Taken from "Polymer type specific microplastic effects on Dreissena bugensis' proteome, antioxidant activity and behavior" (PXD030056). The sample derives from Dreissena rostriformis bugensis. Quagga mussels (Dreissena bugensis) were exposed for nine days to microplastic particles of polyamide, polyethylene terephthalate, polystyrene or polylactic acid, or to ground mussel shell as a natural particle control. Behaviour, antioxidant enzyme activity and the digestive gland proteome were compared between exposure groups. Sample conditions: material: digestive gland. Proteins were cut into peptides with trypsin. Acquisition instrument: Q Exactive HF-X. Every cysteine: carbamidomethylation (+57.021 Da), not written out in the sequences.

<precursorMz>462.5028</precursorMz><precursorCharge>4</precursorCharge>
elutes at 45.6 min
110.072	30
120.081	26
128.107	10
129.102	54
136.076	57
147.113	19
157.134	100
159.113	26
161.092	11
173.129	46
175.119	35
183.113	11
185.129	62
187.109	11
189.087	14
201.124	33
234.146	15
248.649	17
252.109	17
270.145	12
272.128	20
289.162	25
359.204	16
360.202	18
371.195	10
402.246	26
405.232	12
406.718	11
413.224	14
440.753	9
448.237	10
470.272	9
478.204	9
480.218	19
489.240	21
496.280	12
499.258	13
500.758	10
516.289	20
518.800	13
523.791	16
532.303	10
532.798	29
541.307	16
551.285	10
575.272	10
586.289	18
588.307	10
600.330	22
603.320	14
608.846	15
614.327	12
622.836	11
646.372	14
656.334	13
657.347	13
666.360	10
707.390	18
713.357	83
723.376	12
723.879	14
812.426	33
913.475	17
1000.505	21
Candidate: KRLDVERPSYSNLNR (prob. 90%)
Monoisotopic mass: 1845.9809 Da
Share of listed intensity explained: 27%
Bonds covered: 6 of 14
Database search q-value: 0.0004
From protein: Tubulin alpha chain (DPMN_057971, A0A9D4HCW2)
Position in protein: 216-230
Neutral mass: 1845.982 Da
Stretches of unproven order: K1-S9
Peak assignments:
136.076  immonium Y
175.119  y1
248.649  b4-NH3 2+
289.162  y2
402.246  y3
440.753  b7-NH3 2+
499.258  y4-NH3
516.289  y4
532.303  b9-H2O 2+
532.798  b9-NH3 2+
541.307  b9 2+
586.289  y5-NH3
603.320  y5
614.327  b10-NH3 2+
622.836  b10 2+
657.347  b11-H2O 2+
666.360  b11 2+
723.376  b12 2+
723.879  b12 2+ iso1